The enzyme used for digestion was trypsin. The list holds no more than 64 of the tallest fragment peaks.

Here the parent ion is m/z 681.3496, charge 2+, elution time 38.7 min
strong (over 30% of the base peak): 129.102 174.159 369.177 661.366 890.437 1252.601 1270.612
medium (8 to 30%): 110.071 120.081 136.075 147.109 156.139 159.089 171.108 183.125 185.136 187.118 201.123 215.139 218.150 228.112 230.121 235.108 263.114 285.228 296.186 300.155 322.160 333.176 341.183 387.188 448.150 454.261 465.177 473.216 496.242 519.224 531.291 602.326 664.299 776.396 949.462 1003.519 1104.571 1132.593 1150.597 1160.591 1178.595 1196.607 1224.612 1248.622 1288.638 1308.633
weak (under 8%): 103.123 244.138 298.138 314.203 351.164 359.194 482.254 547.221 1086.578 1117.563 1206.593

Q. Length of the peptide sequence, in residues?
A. Residues: 12.

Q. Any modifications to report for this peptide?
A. The answer is no.

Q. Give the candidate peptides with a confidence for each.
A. LGSTLNDPEIFR, probability 90%

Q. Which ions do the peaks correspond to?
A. 661.366 = y5 | 776.396 = y6 | 890.437 = y7 | 1003.519 = y8 | 1104.571 = y9 | 1248.622 = y11 | 359.194 = b4 | 341.183 = b4-H2O | 454.261 = b5-H2O | 120.081 = F immonium

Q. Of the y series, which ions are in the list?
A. y5, y6, y7, y8, y9 and y11.